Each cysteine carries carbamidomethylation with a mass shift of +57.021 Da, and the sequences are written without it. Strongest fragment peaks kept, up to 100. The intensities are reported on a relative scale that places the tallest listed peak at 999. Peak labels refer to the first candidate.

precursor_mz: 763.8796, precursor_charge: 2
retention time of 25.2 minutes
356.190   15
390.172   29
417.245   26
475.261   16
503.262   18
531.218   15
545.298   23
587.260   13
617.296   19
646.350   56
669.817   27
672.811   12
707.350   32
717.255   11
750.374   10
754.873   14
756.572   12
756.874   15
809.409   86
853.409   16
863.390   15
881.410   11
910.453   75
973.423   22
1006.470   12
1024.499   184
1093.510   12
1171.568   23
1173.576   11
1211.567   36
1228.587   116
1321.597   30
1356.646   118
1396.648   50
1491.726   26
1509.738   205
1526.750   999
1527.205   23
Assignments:
* 417.245 = y_3
* 545.298 = y_4
* 646.350 = y_5
* 809.409 = y_6
* 910.453 = y_7
* 1024.499 = y_8
* 1171.568 = y_9
* 1228.587 = y_10
* 1356.646 = y_11
* 356.190 = b_4
* 503.262 = b_5
* 617.296 = b_6
* 881.410 = b_8
* 1211.567 = y_10-17
* 669.817 = y_11-18^2
* 1396.648 = y_12-17
* 863.390 = b_8-18
* 475.261 = a_5
* 853.409 = a_8
* 754.873 = prec-18^2
* 1526.750 = prec
* 390.172 = internal GQGF
Potential peptides: {"IGQGFNTYTQEIR": "99%"}
Calculated mass: 1525.7525 Da; Precursor error: -5.1 ppm; Share of listed intensity explained: 81%; Backbone bonds with an ion: 9 of 12; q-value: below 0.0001; From protein: MACPF domain-containing protein (PDIGIT_LOCUS3599, A0A9W4U9C4); Organism: Periconia digitata

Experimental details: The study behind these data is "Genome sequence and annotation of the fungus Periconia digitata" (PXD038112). Material from Periconia digitata was analysed. Recorded for this sample: strain: Y3 (CNCM I-4278); material: mycelium. Protease used: trypsin. Recorded on timsTOF Pro.